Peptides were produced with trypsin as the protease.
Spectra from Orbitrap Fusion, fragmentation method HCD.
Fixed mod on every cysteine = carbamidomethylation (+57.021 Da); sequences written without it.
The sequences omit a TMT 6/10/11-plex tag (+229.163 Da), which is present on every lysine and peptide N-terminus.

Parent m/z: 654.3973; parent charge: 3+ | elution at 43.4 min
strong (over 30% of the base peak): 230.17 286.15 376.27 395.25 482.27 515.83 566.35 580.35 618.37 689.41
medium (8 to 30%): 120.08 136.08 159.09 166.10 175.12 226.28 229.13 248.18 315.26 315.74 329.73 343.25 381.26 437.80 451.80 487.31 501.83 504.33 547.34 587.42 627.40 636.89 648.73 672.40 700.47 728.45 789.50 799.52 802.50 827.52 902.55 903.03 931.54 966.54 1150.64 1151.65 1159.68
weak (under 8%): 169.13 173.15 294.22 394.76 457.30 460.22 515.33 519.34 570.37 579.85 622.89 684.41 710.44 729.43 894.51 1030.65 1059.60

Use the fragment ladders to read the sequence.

The precursor, m/z 654.3973 with charge state 3+, has neutral mass 1960.170 Da.

The y ions, taken from the C-terminus, build up from water plus a proton (19.018):
y1 376.27: +357.25 = K(+229.16)
y2 504.33: +128.06 = Q
y3 618.37: +114.04 = N
y4 689.41: +71.04 = A
y5 802.50: +113.09 = L/I
y6 931.54: +129.04 = E
y7 1059.60: +128.06 = Q
Subtracting the last y ion from MH+: 901.58 = a gap of unknown composition

From the N-terminus, the b series, with one proton (1.007) as its origin:
b1 587.42: +586.41 = K(+229.16) with the terminal +229.16
b3 789.50: +202.08 = perhaps A + M, or T + T (order unknown)
b5 1030.65: +241.15 = perhaps L/I + Q (order unknown)
b6 1159.68: +129.03 = E

Given the precursor mass, the b ion at 789.50 and the y ion at 1059.60 break bonds that are 113.08 apart: L/I

What the steps support is K[gap 202.08]LQELANQK; they leave the rest open. L stands for leucine or isoleucine, which have the same mass.

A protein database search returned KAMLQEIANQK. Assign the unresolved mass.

The gap of 202.08 is AM, calculated 202.078.
The whole peptide comes to 1960.175 Da, against 1960.170 measured.

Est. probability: 99%
Interpreted peaks:
* 230.17 = whole tag
* 294.22 = b1++
* 329.73 = b2++
* 376.27 = y1+
* 395.25 = b3++
* 451.80 = b4++
* 487.31 = y2-NH3+
* 504.33 = y2+
* 515.83 = b5++
* 580.35 = b6++
* 587.42 = b1+
* 618.37 = y3+
* 636.89 = b7++
* 648.73 = precursor-NH3+++
* 672.40 = b8++
* 689.41 = y4+
* 729.43 = b9++
* 789.50 = b3+
* 802.50 = y5+
* 931.54 = y6+
* 1030.65 = b5+
* 1059.60 = y7+
* 1159.68 = b6+